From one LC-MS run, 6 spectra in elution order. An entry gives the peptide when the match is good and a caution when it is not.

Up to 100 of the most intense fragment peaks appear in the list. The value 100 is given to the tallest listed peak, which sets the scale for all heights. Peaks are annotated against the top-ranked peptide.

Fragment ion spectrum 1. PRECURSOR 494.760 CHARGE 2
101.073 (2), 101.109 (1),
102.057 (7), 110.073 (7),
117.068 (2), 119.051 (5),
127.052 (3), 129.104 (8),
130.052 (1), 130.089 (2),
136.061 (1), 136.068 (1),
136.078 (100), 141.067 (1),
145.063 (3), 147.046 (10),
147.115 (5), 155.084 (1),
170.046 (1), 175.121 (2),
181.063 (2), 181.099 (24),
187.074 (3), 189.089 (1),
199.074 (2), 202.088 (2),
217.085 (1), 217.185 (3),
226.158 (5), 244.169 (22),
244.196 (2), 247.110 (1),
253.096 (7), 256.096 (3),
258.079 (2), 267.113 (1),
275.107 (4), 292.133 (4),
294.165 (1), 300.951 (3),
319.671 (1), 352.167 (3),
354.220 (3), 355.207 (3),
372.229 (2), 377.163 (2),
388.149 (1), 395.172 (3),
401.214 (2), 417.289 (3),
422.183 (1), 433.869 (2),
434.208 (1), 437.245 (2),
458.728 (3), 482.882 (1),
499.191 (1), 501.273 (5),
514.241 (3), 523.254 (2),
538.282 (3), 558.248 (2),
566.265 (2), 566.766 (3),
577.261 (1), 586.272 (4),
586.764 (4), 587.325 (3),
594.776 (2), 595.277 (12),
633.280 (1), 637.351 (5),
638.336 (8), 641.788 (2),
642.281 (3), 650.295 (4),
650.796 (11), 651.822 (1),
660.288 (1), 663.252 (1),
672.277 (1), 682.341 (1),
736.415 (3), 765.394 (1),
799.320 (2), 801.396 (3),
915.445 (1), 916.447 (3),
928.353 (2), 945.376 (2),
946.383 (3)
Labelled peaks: 102.057 immonium E; 110.073 immonium H; 175.121 y1; 253.096 b2; 352.167 b3; 437.245 y7^2; 538.282 y4; 637.351 y5; 736.415 y6
Suggested sequence: DHVVHPER [80%]; or something unlisted [20%]

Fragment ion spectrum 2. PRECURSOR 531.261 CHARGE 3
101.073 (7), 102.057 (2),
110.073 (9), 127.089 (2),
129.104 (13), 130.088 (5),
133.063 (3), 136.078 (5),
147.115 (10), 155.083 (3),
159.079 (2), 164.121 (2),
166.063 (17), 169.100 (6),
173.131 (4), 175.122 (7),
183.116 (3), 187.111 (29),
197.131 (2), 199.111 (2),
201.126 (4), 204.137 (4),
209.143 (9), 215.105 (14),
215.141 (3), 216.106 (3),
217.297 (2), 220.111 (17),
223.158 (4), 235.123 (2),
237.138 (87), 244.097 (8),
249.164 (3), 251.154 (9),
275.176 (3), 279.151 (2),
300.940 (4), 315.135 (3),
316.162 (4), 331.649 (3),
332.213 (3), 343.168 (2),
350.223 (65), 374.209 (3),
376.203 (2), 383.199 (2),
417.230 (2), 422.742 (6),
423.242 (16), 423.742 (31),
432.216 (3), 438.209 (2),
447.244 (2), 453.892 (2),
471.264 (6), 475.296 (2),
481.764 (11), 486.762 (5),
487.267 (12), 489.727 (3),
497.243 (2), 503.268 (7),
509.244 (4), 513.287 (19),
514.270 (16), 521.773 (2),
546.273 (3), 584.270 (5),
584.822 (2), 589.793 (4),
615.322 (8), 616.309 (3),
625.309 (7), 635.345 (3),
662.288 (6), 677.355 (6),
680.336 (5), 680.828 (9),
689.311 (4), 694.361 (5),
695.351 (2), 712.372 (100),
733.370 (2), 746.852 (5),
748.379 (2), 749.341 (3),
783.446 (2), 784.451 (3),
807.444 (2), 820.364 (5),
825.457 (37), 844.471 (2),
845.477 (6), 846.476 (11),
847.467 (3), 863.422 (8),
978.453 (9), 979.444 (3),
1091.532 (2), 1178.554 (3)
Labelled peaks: 101.073 immonium Q; 102.057 immonium E; 129.104 y1-18; 130.088 y1-17; 147.115 y1; 187.111 a2; 215.105 b2; 216.106 b2 M+1; 343.168 b3; 432.216 y8^2; 475.296 y4; 489.727 y9^2; 546.273 y10^2; 589.793 y11^2; 616.309 y12-18^2; 625.309 y12^2; 677.355 y6; 680.336 y13-18^2; 680.828 y13-17^2; 746.852 y14^2; 863.422 y8; 978.453 y9; 1091.532 y10
Suggested sequence: VDQASLN(deam)GESDEAKK [90%]

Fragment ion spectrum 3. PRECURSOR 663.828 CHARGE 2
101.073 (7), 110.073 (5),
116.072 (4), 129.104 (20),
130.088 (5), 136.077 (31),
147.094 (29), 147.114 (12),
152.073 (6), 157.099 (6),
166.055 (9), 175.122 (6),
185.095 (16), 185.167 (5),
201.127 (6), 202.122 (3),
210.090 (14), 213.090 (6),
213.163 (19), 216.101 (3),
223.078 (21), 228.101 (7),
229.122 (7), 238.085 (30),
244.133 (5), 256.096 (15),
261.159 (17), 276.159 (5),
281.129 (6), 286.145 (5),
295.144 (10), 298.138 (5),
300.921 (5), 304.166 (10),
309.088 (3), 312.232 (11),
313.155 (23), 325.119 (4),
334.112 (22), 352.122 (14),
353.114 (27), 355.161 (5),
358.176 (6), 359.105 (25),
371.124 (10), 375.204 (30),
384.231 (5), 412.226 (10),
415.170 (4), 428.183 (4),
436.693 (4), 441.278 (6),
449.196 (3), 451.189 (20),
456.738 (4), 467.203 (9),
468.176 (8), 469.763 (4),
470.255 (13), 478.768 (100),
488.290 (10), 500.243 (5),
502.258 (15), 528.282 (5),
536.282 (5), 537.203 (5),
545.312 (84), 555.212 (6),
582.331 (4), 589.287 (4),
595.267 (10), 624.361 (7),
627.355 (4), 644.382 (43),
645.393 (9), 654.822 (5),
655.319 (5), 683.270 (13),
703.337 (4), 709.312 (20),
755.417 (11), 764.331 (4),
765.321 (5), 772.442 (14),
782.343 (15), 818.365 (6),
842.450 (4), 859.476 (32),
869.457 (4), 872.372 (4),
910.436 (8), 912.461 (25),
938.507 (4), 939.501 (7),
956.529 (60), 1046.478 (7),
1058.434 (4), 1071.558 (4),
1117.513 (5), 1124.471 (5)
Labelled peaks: 101.073 immonium Q; 129.104 y1-18; 130.088 y1-17; 147.114 y1; 157.099 VG internal; 185.095 PS internal; 213.090 DP internal; 216.101 SQ internal; 228.101 a3; 238.085 b3-18; 244.133 y2-17; 256.096 b3; 261.159 y2; 295.144 PSQ-18 internal; 313.155 PSQ internal; 353.114 b4-18; 358.176 y3-17; 371.124 b4; 375.204 y3; 384.231 VGLN internal; 412.226 PSQV internal; 428.183 DPSQ internal; 468.176 b5; 469.763 y9-18^2; 470.255 y9-17^2; 478.768 y9^2; 488.290 y4; 528.282 y5-17; 536.282 y10^2; 537.203 b6-18; 545.312 y5; 555.212 b6; 582.331 PSQVGL internal; 627.355 y6-17; 644.382 y6; 654.822 precursor-18^2; 655.319 precursor-17^2; 683.270 b7; 755.417 y7-17; 764.331 b8-18; 765.321 b8-17; 772.442 y7; 782.343 b8; 842.450 y8-17; 859.476 y8; 939.501 y9-17; 956.529 y9; 1071.558 y10
Suggested sequence: D(-h2o)GTDPSQVGLNNK [50%]; or DGT(-h2o)DPSQVGLNNK [40%]
The peaks do not settle the modification site.

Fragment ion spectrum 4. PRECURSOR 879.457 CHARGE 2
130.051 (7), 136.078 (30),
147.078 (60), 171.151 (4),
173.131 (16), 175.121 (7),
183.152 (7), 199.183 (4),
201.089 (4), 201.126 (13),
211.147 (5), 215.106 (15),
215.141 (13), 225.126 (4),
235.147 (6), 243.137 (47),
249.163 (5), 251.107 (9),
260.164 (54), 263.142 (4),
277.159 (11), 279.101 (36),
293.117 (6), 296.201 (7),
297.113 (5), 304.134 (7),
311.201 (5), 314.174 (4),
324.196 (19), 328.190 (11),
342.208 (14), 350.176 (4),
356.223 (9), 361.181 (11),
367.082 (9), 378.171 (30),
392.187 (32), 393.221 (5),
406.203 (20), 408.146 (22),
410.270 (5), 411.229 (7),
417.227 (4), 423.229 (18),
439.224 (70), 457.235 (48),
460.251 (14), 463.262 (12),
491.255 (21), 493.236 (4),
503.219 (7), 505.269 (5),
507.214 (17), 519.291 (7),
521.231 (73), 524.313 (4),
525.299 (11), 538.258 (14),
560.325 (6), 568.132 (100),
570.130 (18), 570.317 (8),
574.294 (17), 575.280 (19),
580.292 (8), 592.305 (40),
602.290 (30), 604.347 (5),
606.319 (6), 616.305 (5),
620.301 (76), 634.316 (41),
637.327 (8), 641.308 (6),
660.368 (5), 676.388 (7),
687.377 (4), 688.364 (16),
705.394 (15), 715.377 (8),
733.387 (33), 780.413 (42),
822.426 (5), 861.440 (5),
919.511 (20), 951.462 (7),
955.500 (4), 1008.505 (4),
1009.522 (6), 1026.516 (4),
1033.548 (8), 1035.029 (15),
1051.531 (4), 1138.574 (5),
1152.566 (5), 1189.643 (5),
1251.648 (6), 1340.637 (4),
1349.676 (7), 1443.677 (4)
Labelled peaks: no ion series assigned
Suggested sequence: no confident match

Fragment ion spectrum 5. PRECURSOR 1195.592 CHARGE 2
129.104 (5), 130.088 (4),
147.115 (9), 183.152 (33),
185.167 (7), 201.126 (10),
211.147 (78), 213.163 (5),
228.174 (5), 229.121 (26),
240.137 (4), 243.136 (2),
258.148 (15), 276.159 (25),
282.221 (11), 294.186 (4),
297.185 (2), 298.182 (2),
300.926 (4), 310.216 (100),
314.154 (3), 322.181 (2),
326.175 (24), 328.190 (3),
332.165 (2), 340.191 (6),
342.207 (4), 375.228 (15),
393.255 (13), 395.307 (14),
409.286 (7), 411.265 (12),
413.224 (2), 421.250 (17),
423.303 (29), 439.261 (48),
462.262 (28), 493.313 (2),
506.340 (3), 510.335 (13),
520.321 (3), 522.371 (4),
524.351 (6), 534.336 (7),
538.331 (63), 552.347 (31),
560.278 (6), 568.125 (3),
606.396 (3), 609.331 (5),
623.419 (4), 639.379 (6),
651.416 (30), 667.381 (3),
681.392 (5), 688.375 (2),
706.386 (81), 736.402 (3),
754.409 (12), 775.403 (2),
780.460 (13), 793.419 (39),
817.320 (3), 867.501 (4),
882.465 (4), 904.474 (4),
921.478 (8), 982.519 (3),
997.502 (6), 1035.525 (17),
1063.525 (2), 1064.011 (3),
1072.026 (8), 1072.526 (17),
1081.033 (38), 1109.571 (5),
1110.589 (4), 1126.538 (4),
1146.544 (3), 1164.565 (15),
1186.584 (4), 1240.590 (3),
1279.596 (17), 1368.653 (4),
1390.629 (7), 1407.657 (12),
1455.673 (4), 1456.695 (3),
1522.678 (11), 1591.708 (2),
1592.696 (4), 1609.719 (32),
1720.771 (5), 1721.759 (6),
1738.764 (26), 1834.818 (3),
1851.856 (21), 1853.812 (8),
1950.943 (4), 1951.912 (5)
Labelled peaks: 129.104 y1-18; 130.088 y1-17; 147.115 y1; 183.152 PL-28 internal; 185.167 LV-28 internal; 201.126 a2; 211.147 PL internal; 213.163 LV internal; 229.121 b2; 243.136 IE internal; 258.148 y2-18; 276.159 y2; 298.182 a3; 310.216 PLV internal; 314.154 SPF-18 internal; 322.181 EPL-18 internal; 326.175 b3; 332.165 SPF internal; 340.191 EPL internal; 342.207 VIE internal; 375.228 y3; 411.265 a4; 421.250 b4-18; 423.303 PLVI internal; 439.261 b4; 462.262 y4; 510.335 a5; 520.321 b5-18; 538.331 b5; 552.347 PLVIE internal; 560.278 PFSVE internal; 609.331 y5; 623.419 a6; 639.379 PLVIES internal; 651.416 b6; 688.375 y6-18; 706.386 y6; 775.403 y7-18; 780.460 b7; 793.419 y7; 867.501 b8; 921.478 y8; 982.519 b9; 1035.525 y9; 1072.026 y19-18^2; 1072.526 y19-17^2; 1081.033 y19^2; 1110.589 b10; 1164.565 y10; 1186.584 precursor-17^2; 1279.596 y11; 1390.629 y12-17; 1407.657 y12; 1522.678 y13; 1591.708 y14-18; 1592.696 y14-17; 1609.719 y14; 1738.764 y15; 1834.818 y16-17; 1851.856 y16
Suggested sequence: VEPLVIESDQDENQSPFSVEK as its M+1 isotope [99%]

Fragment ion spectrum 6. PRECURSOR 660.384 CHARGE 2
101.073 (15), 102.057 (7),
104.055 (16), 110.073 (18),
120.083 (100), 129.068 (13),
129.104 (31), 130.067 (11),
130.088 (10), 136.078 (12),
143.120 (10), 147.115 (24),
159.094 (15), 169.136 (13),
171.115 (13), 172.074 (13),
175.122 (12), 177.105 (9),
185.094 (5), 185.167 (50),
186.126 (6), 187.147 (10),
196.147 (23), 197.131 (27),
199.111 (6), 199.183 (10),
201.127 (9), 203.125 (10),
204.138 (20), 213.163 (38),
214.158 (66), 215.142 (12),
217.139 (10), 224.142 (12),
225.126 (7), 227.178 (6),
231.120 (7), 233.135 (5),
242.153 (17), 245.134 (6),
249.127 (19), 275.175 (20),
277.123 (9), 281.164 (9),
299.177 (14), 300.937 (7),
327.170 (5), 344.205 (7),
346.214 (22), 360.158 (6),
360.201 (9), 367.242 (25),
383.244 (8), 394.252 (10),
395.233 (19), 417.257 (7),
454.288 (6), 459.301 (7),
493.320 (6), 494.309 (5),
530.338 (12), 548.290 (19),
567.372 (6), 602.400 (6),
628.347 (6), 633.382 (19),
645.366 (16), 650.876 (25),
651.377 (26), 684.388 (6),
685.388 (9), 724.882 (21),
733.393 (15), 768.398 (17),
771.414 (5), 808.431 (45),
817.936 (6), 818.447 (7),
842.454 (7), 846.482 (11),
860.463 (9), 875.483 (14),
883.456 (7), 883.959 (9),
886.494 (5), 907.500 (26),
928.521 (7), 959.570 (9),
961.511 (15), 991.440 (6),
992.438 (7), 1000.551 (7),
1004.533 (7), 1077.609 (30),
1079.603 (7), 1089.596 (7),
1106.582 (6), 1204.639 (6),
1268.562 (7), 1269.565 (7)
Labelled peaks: 104.055 immonium M; 175.122 y1; 185.167 a2; 213.163 b2; 360.201 b3; 650.876 precursor-18^2; 651.377 precursor-17^2; 733.393 y7; 846.482 y8; 959.570 y9
Suggested sequence: LVM(ox)LLTDASAIR as its M+1 isotope [65%]; or something unlisted [35%]

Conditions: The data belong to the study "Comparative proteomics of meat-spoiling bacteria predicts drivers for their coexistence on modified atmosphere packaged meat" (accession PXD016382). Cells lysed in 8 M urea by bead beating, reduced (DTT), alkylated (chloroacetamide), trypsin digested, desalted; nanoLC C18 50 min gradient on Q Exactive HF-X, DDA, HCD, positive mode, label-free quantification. The sample: material: bacterial cells; medium: meat simulation medium; time: exponential growth phase. Proteolytic enzyme: trypsin. Instrument: Q Exactive HF-X, HCD.